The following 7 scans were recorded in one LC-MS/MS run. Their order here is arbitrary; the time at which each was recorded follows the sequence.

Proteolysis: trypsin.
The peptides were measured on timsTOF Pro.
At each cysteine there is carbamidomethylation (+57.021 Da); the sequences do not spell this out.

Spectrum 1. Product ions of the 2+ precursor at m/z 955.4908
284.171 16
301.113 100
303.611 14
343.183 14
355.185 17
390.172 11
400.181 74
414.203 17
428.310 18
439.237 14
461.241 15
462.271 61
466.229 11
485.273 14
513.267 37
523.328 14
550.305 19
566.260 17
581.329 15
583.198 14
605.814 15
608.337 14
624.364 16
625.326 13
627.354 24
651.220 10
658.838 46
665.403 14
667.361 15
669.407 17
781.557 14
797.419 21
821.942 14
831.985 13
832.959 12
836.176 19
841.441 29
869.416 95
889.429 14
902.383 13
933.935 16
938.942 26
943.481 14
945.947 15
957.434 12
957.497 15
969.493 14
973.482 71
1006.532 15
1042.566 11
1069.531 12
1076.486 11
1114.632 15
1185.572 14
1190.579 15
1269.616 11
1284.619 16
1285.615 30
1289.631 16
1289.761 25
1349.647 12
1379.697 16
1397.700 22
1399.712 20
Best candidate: NDAVLITNTVPM(ox)YPAFK, 99%
Matched peaks:
b3: 301.113
b4: 400.181
y4: 462.271
a5: 485.273
b5: 513.267
b6-18: 608.337
y5: 625.326
b8: 841.441
y7: 869.416
y9: 1069.531
y11: 1284.619
b12: 1285.615
y12-18: 1379.697
y12: 1397.700
Eluted at 74.0 min

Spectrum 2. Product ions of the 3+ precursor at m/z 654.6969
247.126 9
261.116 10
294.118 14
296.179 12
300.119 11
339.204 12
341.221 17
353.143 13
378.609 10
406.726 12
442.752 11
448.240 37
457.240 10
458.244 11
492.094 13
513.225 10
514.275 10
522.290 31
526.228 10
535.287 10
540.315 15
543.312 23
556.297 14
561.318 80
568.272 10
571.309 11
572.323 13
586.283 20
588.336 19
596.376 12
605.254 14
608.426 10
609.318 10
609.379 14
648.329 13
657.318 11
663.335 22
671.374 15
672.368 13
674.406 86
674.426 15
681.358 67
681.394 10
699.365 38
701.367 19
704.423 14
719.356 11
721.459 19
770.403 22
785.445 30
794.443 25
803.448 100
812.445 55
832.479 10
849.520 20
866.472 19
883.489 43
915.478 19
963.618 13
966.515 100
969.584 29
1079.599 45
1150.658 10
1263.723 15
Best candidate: ILTEGGQLALYEILEATK, 99%
Matched peaks:
y4: 448.240
y5-18: 543.312
y5: 561.318
b6: 571.309
a7: 671.374
y6: 674.406
b7-18: 681.358
b7: 699.365
y7-18: 785.445
b8-18: 794.443
y7: 803.448
b8: 812.445
b9-17: 866.472
b9: 883.489
y8: 966.515
y9: 1079.599
y11: 1263.723
Eluted at 93.5 min

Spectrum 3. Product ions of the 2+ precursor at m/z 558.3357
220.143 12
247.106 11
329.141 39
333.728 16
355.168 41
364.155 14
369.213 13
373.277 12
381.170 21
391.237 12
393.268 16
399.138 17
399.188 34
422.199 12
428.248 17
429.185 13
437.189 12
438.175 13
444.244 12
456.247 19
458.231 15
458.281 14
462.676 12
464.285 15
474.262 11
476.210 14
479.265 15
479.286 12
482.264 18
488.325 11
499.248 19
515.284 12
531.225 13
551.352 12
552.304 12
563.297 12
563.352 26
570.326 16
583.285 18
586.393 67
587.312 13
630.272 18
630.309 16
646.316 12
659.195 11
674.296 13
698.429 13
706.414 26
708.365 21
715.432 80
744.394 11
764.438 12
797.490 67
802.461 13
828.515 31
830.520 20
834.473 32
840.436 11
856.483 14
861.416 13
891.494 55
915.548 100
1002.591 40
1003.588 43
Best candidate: LSSLEVNLLK, 99%
Matched peaks:
y3: 373.277
int(LEVN): 456.247
y8(2+): 458.281
y5: 586.393
y6: 715.432
y7: 828.515
b8: 856.483
y8: 915.548
y9: 1002.591
y9 isotope: 1003.588
Eluted at 62.7 min

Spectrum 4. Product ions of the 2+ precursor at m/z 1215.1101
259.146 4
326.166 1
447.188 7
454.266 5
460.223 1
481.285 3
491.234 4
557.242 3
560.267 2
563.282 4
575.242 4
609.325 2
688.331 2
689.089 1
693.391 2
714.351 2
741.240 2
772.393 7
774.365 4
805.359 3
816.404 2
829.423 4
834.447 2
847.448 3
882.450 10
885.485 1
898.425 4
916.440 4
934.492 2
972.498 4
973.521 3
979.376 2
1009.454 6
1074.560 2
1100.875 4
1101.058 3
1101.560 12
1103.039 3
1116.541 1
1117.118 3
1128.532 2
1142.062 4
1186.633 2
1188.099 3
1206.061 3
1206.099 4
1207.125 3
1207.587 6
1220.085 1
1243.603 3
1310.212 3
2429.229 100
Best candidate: LDPYAQDLQAQLTSLYESFVK, 99%
Matched peaks:
b3: 326.166
b5: 560.267
y5: 609.325
b6: 688.331
y6: 772.393
y7: 885.485
b8-18: 898.425
b8: 916.440
y8: 972.498
y19(2+): 1101.058
y10: 1186.633
prec-18(2+): 1206.099
b11: 1243.603
prec: 2429.229
Eluted at 99.5 min

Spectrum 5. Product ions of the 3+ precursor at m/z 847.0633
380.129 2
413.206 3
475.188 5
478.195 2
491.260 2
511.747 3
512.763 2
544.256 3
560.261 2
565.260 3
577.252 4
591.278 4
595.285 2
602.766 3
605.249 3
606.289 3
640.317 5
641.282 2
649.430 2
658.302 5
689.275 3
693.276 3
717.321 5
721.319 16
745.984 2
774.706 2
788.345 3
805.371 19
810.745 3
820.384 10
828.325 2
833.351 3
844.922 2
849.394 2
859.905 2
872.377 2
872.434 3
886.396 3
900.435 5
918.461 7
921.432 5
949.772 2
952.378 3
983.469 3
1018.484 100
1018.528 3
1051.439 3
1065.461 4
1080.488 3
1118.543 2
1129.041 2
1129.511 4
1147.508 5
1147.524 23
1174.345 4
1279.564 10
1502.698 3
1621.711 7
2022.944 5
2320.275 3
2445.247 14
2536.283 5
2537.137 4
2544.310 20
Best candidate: DIVTDNFLCSGGIEPTVDDIACK, 99%
Matched peaks:
int(TDNF): 478.195
y4: 491.260
b5: 544.256
y10-18(2+): 565.260
y5: 606.289
b6-17: 641.282
b6: 658.302
y6: 721.319
b7-17: 788.345
b7: 805.371
y7: 820.384
b8-18: 900.435
b8: 918.461
y8: 921.432
y9: 1018.484
y10-18: 1129.511
b10-18: 1147.508
y10: 1147.524
b12: 1279.564
y15: 1621.711
Eluted at 85.8 min

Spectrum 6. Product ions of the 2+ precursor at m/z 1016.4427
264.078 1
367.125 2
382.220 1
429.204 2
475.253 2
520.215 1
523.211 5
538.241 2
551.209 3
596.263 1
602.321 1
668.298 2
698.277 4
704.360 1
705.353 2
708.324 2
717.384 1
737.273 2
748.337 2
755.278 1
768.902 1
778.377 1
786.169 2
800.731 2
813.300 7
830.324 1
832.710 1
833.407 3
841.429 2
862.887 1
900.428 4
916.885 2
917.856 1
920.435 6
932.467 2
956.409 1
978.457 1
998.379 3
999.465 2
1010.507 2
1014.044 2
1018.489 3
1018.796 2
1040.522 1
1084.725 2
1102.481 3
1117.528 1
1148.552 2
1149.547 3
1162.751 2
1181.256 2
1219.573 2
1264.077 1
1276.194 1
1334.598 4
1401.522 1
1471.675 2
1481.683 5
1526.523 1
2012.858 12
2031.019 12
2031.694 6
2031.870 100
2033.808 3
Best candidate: FCGWFDADLSETGAQEAK, 99%
Matched peaks:
y4: 475.253
a4: 523.211
b4: 551.209
b5: 698.277
y7: 704.360
b6: 813.300
y8: 833.407
y16(2+): 862.887
y9: 920.435
y11: 1148.552
y11 isotope: 1149.547
y12: 1219.573
y13: 1334.598
y14: 1481.683
prec: 2031.870
Eluted at 73.0 min

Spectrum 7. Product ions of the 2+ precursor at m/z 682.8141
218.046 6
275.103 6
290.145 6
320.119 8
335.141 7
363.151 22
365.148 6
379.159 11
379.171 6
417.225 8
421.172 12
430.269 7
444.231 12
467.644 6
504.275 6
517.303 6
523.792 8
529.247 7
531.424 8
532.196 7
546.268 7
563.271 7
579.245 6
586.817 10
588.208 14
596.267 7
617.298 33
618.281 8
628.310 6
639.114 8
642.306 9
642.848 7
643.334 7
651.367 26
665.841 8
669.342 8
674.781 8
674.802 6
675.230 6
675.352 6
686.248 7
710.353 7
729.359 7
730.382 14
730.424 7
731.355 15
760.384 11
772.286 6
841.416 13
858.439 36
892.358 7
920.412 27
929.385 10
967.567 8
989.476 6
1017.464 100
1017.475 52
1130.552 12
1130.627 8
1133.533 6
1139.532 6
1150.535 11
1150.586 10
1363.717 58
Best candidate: SM(ox)IPCQDSPSVK, 99%
Matched peaks:
y4: 430.269
y5: 517.303
int(PCQDS): 588.208
y7: 760.384
y8: 920.412
y9: 1017.464
y10: 1130.552
Eluted at 22.7 min